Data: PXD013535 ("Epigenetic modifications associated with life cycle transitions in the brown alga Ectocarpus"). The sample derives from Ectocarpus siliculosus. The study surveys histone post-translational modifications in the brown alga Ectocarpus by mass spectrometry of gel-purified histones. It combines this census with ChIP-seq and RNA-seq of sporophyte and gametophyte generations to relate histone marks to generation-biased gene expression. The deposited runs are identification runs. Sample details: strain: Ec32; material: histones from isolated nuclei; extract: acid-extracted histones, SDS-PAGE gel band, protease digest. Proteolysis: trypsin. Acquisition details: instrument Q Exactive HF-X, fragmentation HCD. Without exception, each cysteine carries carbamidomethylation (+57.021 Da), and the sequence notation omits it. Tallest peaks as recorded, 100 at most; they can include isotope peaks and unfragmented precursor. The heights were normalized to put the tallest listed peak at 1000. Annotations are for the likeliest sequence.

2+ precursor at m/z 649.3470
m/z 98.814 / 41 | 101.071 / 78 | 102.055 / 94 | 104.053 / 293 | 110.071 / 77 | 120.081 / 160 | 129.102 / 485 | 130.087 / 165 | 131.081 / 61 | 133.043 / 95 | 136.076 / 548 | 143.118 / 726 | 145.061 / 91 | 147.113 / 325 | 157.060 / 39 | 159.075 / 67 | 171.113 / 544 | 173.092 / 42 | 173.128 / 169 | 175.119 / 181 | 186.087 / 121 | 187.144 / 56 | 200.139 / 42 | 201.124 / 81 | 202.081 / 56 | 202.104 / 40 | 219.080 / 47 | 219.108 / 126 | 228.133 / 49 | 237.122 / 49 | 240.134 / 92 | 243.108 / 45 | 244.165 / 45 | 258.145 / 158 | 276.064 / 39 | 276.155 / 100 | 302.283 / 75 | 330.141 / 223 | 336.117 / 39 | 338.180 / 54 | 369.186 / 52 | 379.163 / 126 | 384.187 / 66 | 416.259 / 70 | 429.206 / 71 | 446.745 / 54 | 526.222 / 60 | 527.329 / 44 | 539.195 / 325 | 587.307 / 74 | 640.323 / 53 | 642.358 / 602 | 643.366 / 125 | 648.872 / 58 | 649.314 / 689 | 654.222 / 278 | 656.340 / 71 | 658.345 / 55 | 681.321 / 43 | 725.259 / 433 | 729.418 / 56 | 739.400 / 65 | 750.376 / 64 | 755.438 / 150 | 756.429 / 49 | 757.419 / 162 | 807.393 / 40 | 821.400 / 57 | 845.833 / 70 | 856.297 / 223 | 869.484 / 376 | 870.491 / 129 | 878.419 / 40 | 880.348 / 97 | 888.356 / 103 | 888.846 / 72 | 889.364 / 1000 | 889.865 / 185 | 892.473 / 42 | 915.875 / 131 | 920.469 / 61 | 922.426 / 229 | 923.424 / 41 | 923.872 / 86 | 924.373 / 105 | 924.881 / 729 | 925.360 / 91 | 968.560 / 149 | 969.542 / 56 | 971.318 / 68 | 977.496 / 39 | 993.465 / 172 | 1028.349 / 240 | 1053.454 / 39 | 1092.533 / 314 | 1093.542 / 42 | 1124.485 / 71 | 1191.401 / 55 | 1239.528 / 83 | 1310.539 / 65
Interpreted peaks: 175.119 y1; 416.259 y4; 642.358 y6; 755.438 y7; 869.484 y8; 968.560 y9; 145.061 b2; 202.081 b3; 330.141 b4; 429.206 b5; 656.340 b7; 526.222 b6-NH3; 922.426 b10-NH3; 993.465 b11-NH3; 101.071 Q immonium; 102.055 E immonium; 643.366 y6 13C; 870.491 y8 13C; 923.424 b10-NH3 13C
Best candidate: SGGQVNLPEGAIR
Probability correct: 0.99
Not ruled out: none
Mods: none
Explained intensity: 20%
Backbone bonds with an ion: 8 of 12
Protein: 4-hydroxy-3-methylbut-2-en-1-yl diphosphate synthase (ferredoxin), chloroplastic (HDS, D7FRY5)
Residues: 455-467
Organism: Ectocarpus siliculosus
Observed mass: 1296.679 Da
Stretches of unproven order: S1-G2, P8-E9, G10-I12